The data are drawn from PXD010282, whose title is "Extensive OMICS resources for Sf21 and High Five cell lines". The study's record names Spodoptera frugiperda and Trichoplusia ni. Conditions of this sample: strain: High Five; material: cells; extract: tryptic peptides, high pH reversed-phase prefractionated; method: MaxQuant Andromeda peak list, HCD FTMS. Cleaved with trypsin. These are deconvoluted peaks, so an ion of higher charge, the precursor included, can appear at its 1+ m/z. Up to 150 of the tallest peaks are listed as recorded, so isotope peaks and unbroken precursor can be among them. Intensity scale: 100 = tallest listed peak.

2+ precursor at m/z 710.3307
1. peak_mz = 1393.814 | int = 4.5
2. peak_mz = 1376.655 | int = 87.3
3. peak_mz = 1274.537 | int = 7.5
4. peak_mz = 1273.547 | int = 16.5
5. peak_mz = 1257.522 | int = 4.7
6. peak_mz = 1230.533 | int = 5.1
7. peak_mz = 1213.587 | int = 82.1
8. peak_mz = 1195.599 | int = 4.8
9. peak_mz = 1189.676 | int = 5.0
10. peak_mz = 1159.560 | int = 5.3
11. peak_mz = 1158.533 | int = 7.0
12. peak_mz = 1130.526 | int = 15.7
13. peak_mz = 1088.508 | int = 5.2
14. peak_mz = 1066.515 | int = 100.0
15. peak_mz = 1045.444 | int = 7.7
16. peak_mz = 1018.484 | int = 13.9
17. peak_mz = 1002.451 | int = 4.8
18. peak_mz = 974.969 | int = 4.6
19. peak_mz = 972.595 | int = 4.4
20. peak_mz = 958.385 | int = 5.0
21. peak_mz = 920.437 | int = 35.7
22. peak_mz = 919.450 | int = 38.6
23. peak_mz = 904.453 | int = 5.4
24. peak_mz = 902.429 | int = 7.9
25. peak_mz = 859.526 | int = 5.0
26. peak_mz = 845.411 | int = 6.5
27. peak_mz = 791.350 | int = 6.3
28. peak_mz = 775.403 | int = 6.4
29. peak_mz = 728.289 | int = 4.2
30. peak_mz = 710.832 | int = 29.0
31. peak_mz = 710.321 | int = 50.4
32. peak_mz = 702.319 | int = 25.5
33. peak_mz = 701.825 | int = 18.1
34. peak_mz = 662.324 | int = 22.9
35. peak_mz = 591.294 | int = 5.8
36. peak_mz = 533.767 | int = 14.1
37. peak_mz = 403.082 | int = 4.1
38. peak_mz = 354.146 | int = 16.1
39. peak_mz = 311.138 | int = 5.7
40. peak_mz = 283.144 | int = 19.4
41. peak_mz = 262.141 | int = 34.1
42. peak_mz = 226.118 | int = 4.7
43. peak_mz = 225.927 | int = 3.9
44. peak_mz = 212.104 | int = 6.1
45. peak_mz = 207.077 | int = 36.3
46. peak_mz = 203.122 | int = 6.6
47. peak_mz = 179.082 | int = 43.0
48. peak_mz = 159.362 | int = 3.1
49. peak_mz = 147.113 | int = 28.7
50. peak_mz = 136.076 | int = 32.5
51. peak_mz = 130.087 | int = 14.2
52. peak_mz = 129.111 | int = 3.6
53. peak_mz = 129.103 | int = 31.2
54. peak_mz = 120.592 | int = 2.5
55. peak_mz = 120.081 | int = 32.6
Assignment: (+43.01)-YFFGDRESIDK
Confidence: 0.90
Not ruled out: nothing close
Mods: carbamylation on the N-terminus; Calculated mass: 1418.6466 Da; Precursor mass error: +0.1 ppm; Matched intensity: 59%; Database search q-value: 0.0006; Protein match: Glucosidase 2 subunit beta (LOC113496754, A0A7E5VUD8); Position in protein: 269-279; Species: Trichoplusia ni; Measured neutral mass: 1418.647 Da; Residues whose order the peaks leave open: G4-R6, E7-S8
Ions assigned: 147.113 = y1, 262.141 = y2, 591.294 = y5, 919.450 = y8, 1066.515 = y9, 533.767 = y9(2+), 1213.587 = y10, 207.077 = b1, 354.146 = b2, 1045.444 = b8, 1158.533 = b9, 1273.547 = b10, 129.103 = y1-18, 130.087 = y1-17, 845.411 = y7-17, 902.429 = y8-17, 179.082 = a1, 1130.526 = a9, 701.825 = precursor-17(2+), 120.081 = imm F, 136.076 = imm Y